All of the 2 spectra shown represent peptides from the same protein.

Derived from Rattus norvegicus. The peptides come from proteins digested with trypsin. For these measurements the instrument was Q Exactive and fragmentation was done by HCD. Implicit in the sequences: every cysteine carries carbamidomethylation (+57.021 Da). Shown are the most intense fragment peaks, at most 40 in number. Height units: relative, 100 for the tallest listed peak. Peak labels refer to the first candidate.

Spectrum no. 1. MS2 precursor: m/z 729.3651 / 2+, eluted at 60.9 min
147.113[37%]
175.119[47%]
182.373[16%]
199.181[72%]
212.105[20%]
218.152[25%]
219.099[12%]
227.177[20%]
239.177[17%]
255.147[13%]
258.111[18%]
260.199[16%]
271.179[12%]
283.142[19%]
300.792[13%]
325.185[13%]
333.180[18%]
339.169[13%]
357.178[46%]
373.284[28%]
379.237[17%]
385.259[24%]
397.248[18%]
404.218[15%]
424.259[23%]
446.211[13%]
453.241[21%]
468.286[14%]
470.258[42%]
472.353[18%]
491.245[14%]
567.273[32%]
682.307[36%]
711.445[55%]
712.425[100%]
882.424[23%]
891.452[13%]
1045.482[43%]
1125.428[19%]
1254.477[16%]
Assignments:
- y1, 147.11
- y2, 218.15
- b3-NH3, 283.14
- y5, 567.27
- y6, 682.31
- y8, 882.42
- b8, 891.45
- y9, 1045.48
Best hit: KGNIYSIN(+0.98)EGYAK - 0.99

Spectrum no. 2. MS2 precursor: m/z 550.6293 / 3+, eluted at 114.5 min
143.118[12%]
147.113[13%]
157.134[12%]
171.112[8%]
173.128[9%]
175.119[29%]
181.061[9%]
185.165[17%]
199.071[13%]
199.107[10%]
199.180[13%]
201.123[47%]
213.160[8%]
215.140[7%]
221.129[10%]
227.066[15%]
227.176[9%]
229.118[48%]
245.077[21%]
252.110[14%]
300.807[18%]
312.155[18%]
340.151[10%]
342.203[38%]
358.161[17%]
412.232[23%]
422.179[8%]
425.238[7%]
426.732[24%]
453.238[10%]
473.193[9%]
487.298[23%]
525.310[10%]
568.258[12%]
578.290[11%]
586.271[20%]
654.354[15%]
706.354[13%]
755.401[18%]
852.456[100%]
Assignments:
- y1, 147.11
- internal-PT-CO, 171.11
- internal-IV-CO, 185.17
- internal-PT, 199.11
- internal-IL-CO, 199.18
- internal-DI-CO, 201.12
- internal-IV, 213.16
- b2-H2O, 227.07
- internal-IL, 227.18
- internal-DI, 229.12
- b2, 245.08
- b3-H2O, 340.15
- internal-DIL, 342.20
- b3, 358.16
- y3, 412.23
- internal-DIVP, 425.24
- y7(2+), 426.73
- b4-H2O, 453.24
- y4, 525.31
- b5-H2O, 568.26
- internal-PTEIH, 578.29
- b5, 586.27
- y5, 654.35
- internal-PTEIHQ, 706.35
- y6, 755.40
- y7, 852.46
Best hit: EDILDIVPTEIHQK - 0.99

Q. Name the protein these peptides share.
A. Fructose-1,6-bisphosphatase 1 (Fbp1, P19112).

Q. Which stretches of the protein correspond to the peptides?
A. KGNIYSINEGYAK (206-218), EDILDIVPTEIHQK (301-314).

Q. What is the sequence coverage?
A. The protein has 363 residues and they cover 27 of them (7%).